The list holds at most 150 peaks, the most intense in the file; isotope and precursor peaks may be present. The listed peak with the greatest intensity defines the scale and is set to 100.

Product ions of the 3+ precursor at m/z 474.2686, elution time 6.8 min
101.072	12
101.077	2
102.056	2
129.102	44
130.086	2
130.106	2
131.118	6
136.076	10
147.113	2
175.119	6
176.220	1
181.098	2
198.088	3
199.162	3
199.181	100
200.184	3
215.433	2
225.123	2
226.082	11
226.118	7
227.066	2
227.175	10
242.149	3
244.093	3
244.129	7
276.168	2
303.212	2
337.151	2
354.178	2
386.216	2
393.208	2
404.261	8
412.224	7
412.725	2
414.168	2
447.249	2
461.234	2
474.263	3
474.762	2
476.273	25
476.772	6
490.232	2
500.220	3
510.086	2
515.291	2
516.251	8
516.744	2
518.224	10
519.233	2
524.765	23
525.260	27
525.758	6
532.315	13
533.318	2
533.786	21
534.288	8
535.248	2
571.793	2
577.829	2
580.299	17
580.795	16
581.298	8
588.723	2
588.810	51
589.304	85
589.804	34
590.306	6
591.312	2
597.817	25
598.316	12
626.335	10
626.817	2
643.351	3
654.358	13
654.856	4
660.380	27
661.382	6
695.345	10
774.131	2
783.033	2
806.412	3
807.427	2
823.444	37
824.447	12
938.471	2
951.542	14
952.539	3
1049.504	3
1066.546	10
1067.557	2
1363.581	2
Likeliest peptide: LIQDKYQQTRK
Confidence in the match: 99%
PTMs: none; Calculated mass: 1419.7834 Da; Mass error: +0.4 ppm; Species: Homo sapiens; Order not shown by the fragments: none
Assignments: immonium Q at 101.072, y1-H2O at 129.102, y1-NH3 at 130.086, y1-H2O isotope at 130.106, immonium Y at 136.076, y1 at 147.113, a2 at 199.181, a2 isotope at 200.184, b2 at 227.175, internal-IQ at 242.149, internal-QD at 244.093, internal-DK at 244.129, y2 at 303.212, internal-QTR at 386.216, y3 at 404.261, y6 2+ at 412.224, y6 2+ isotope at 412.725, y7 2+ at 476.273, y7 2+ isotope at 476.772, y4-NH3 at 515.291, y4 at 532.315, y4 isotope at 533.318, y8 2+ at 533.786, y8 2+ isotope at 534.288, internal-QDKY at 535.248, y9-H2O 2+ at 588.810, y9-NH3 2+ at 589.304, y9-NH3 2+ isotope at 589.804, y9-NH3 2+ 2nd isotope at 590.306, y9 2+ at 597.817, y9 2+ isotope at 598.316, y5-NH3 at 643.351, y10 2+ at 654.358, y10 2+ isotope at 654.856, y5 at 660.380, y5 isotope at 661.382, y6-NH3 at 806.412, y6 at 823.444, y6 isotope at 824.447, y7 at 951.542, y7 isotope at 952.539

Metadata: The sample was sourced from Homo sapiens. Experimental condition: material: ejaculated spermatozoa. The peptides result from digestion with trypsin. Fragmentation used: HCD.